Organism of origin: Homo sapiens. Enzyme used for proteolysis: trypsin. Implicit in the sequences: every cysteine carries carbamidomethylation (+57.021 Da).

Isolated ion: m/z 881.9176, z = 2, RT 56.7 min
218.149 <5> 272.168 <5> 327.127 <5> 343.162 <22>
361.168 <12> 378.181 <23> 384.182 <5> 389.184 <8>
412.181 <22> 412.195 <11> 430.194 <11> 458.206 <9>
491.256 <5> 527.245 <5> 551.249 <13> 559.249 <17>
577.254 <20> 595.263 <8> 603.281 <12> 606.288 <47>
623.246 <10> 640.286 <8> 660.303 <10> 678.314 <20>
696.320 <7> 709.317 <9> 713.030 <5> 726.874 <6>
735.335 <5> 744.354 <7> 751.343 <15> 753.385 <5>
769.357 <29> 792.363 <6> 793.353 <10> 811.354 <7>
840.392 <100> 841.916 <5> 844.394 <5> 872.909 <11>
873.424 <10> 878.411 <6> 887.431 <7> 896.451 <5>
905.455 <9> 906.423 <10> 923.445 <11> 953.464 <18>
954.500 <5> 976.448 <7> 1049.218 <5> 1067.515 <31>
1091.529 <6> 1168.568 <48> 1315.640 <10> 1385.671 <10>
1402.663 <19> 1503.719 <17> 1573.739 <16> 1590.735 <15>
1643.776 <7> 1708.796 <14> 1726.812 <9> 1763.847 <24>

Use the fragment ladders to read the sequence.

With m/z 881.9176 and charge 2+, the precursor has a neutral mass of 1761.821 Da.

The y series goes from the C-terminus, and its starting value is water plus a proton (19.018):
y2 218.149: +199.131 = tentatively A + K, order unknown
y3 378.181: +160.032 = C(+57.02)
y4 491.256: +113.075 = L/I
y5 606.288: +115.032 = D
y6 769.357: +163.069 = Y
y7 840.392: +71.035 = A
y8 953.464: +113.072 = L/I
y9 1067.515: +114.051 = N
y10 1168.568: +101.053 = T
y11 1315.640: +147.072 = F
y12 1402.663: +87.023 = S
y13 1503.719: +101.056 = T
y14 1590.735: +87.016 = S
Delta mass, final y ion to intact peptide (MH+): 172.09 = tentatively A + T, order unknown

Reading from the N-terminal end, the b series starts at a proton (1.007):
b(n) 361.168: +360.161 = a gap that this step does not resolve
b(n) 595.263: +234.095 = tentatively A + Y, or F + S, or H + P, order unknown
b(n) 696.320: +101.057 = T
b(n) 923.445: +227.125 = tentatively A + R, or L/I + N, or Q + V, order unknown
b(n) 1385.671: +462.226 = a gap that this step does not resolve
What is left from the last b ion to MH+ less water: 359.15 = a gap that this step does not resolve

Reading, N- to C-terminus: {172.09}STSFTNLAYDLC{199.131} (unresolved stretches are given as masses). Any L could be I.

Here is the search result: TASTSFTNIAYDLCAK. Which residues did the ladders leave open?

172.09: TA, 172.085 by calculation
199.131: AK, 199.132 by calculation
Total: 1761.824 Da calculated, 1761.821 Da from the precursor.

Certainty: secure
Matched peaks: y7 (840.39), y10 (1168.57), y5 (606.29), y9 (1067.52), y6 (769.36), y3 (378.18), b4-H2O (343.16), b7-H2O (678.31), b6-H2O (577.25), y12 (1402.66), y8 (953.46), y13 (1503.72), y14-NH3 (1573.74), y6-H2O (751.34), y14 (1590.74), b4 (361.17), b5-H2O (430.19), b9 (923.45), p-H2O++ (872.91), y11 (1315.64), b13 (1385.67), b9-NH3 (906.42), b6 (595.26), b7 (696.32), y15-H2O (1643.78), b8-H2O (792.36), y2 (218.15), y4 (491.26)